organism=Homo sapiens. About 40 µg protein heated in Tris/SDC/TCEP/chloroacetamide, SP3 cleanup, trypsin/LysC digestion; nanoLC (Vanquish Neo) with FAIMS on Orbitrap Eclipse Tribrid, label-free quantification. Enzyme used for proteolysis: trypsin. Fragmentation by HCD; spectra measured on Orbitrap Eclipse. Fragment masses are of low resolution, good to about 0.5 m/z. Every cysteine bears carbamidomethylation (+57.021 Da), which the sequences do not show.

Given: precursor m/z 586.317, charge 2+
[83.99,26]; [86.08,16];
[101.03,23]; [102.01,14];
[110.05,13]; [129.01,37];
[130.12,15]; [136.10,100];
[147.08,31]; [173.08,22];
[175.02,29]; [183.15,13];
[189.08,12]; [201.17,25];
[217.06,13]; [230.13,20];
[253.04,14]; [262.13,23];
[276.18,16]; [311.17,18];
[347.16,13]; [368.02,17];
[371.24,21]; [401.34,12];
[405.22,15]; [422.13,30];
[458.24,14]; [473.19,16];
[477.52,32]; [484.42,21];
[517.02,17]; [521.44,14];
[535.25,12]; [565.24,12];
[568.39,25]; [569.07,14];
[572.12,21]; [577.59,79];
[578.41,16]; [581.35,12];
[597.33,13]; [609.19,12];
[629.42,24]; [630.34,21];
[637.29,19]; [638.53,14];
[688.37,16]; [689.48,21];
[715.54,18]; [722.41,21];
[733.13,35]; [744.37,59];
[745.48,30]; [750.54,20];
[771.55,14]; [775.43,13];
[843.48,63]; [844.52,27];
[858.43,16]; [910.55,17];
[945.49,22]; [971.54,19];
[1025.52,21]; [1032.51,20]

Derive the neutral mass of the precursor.
(m/z − 1.00728) × 2 = 1170.619 Da.

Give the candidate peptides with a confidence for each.
QGRPVVICDK, very strong

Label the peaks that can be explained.
86.08: immonium L/I
101.03: a1
129.01: y1-H2O
147.08: y1
262.13: y2
422.13: y3
535.25: y4
577.59: precursor-H2O(2+)
637.29: b6
722.41: a7
750.54: b7
910.55: b8
1025.52: b9